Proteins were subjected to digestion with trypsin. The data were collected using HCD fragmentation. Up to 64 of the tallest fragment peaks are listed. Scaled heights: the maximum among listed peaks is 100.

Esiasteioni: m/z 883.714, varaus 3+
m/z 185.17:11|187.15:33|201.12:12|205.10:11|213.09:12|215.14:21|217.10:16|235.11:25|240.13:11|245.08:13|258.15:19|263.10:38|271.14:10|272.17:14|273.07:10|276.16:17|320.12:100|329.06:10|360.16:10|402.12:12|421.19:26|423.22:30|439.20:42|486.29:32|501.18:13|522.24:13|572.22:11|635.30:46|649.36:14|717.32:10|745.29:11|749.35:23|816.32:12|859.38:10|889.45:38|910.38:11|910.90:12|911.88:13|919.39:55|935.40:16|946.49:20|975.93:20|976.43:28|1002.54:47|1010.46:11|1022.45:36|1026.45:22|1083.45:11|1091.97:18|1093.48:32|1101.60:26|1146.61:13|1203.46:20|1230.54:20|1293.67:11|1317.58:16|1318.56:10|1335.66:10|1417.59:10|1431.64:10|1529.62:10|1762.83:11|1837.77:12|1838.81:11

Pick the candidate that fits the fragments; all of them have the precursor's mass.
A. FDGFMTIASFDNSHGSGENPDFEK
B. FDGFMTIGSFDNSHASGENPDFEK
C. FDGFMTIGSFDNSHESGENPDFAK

B; FDGFMTIGSFDNSHASGENPDFEK. Matched b and y fragment ions: 14 for A, 17 for B and 12 for C.

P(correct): 0.99
Peak assignments:
ion	m/z
y2+	276.16
y3+	423.22
y5+	635.30
y6+	749.35
y8+	935.40
y9+	1022.45
y10+	1093.48
y11+	1230.54
y12+	1317.58
y13+	1431.64
y17+	1837.77
y17++	919.39
y18++	975.93
y19++	1026.45
y20++	1091.97
b2+	263.10
b3+	320.12
y2-H2O+	258.15
y14-NH3+	1529.62
y17-H2O++	910.38
y20-NH3++	1083.45
a2+	235.11
int. TI-CO	187.15
int. PD	213.09
int. TI	215.14
int. PDF	360.16
y18++ isotope	976.43